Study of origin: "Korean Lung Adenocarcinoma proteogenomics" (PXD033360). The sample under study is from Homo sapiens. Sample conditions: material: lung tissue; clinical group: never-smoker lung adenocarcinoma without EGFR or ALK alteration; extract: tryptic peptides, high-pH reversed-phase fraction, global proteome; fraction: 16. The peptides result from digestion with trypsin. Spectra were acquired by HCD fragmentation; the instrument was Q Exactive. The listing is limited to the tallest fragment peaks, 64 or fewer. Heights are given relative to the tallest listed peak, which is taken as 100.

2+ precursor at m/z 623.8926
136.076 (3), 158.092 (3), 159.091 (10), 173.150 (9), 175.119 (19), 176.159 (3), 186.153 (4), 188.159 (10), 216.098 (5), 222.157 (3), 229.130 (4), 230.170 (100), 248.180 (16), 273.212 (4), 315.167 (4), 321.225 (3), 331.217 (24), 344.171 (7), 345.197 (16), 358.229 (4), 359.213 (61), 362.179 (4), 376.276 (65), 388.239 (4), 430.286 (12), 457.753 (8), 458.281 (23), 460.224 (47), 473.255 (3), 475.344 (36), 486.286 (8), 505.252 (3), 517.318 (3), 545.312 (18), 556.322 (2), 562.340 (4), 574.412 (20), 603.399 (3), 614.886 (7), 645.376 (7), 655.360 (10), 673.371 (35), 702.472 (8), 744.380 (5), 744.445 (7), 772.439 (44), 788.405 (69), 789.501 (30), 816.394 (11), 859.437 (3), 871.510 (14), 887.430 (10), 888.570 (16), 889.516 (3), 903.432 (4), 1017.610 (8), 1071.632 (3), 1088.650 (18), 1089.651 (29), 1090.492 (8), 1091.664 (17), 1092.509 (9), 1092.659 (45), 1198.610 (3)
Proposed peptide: (tmt)-EVSQVVK(tmt)
ID confidence: 99%
Modified residues: a TMT 6/10/11-plex tag on the N-terminus and a TMT 6/10/11-plex tag on K7 | Elemental formula: C50[13C]8H101N11[15N]2O16 | Monoisotopic mass: 1245.7698 Da | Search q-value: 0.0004 | From protein: Sodium- and chloride-dependent neutral and basic amino acid transporter B(0+) (SLC6A14, Q9UN76) | Location: 379-385 | Taxon: Homo sapiens | Stretches of unproven order: none
Annotated peaks: 216.098 is int. SQ, 230.170 is whole tag, 315.167 is int. VSQ, 331.217 is a1, 359.213 is b1, 376.276 is y1, 430.286 is a2, 458.281 is b2, 475.344 is y2, 517.318 is a3, 545.312 is b3, 574.412 is y3, 614.886 is precursor-H2O++, 645.376 is a4, 655.360 is b4-H2O, 673.371 is b4, 702.472 is y4, 744.445 is a5, 772.439 is b5, 789.501 is y5, 871.510 is b6, 888.570 is y6